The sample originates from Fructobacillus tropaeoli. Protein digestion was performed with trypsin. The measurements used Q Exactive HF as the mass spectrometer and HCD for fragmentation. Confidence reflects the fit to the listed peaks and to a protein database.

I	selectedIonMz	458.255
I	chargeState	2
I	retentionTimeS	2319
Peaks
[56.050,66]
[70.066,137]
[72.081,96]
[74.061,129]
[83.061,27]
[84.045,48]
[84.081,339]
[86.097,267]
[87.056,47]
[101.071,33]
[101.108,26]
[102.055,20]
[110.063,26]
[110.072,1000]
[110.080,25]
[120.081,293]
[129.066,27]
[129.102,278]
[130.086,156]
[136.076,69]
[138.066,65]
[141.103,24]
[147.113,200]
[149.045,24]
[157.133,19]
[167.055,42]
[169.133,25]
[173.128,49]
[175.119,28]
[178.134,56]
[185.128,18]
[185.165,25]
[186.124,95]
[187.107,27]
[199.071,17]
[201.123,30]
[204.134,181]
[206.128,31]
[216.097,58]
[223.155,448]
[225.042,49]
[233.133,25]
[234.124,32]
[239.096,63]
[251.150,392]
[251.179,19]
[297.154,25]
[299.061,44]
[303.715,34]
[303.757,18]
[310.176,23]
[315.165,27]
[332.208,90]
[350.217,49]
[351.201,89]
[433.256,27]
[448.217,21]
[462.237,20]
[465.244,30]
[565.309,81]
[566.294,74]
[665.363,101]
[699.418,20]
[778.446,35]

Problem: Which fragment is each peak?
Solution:
* 147.11 = y1 +K
* 204.13 = y2 +G
* 351.20 = y3 +F
* 465.24 = y4 +N
* 566.29 = y5 +T
* 665.36 = y6 +V
* 778.45 = y7 +L
* 251.15 = b2 +HL
* 350.22 = b3 +V
* 565.31 = b5 +TN
* 129.10 = y1-H2O
* 130.09 = y1-NH3
* 186.12 = y2-H2O
* 187.11 = y2-NH3
* 448.22 = y4-NH3
* 332.21 = b3-H2O
* 433.26 = b4-H2O
* 223.16 = a2
* 173.13 = int(VT-CO)
* 201.12 = int(VT)
* 216.10 = int(TN)
* 297.15 = int(VTN-H2O)
* 315.17 = int(VTN)
* 462.24 = int(VTNF)
* 72.08 = Imm-V
* 74.06 = Imm-T
* 84.08 = Imm-K-NH3
* 86.10 = Imm-L/I
* 87.06 = Imm-N
* 101.11 = Imm-K
* 110.07 = Imm-H
* 120.08 = Imm-F

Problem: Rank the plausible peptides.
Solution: HLVTNFGK
Confidence: very strong, 99%
Other candidates: nothing close

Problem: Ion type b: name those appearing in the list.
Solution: b2, b3 and b5.

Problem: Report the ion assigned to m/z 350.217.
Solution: Assignment for m/z 350.217: b3, i.e. the first 3 residues (HLV), charge 1+.

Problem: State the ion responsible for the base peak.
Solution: It is Imm-H at m/z 110.072: the immonium ion of histidine.

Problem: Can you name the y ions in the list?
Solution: y1, y2, y3, y4, y5, y6 and y7.